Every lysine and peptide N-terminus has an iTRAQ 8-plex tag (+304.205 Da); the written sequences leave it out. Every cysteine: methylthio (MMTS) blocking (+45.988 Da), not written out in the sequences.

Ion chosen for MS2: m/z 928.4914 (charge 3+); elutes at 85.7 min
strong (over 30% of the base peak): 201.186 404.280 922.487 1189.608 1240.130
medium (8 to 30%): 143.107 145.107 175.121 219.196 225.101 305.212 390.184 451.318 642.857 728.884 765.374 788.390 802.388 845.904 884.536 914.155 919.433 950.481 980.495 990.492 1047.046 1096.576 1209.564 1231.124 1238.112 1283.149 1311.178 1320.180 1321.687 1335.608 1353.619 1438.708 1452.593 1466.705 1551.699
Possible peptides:
  TGEVISHVAEGDREDVNLAVAAAR (high)
Molecular formula: C110[13C]7H195N36[15N]O41
Backbone bonds with an ion: 8 of 23
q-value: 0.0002
Neutral mass: 2782.452 Da
Order not fixed by the main ion series: G2-E3, S6-E10, G11-D12, R13-D15, V16-A23
Identified fragments: 175.121: y_1, 305.212: intact tag, 642.857: y_12(2+), 728.884: y_14(2+), 884.536: y_9, 922.487: prec-H2O(3+), 950.481: b_15(2+), 990.492: y_19(2+), 1047.046: y_20(2+), 1096.576: y_21(2+), 1189.608: y_23(2+)

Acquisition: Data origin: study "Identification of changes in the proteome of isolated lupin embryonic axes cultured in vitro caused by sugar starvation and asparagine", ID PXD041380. Organisms in this study: Lupinus albus and Lupinus mutabilis. Recorded for this sample: material: embryonic axes; time: 96 h in vitro culture; medium: Heller medium. Enzymatic digestion was performed using trypsin. Acquisition instrument: Q Exactive.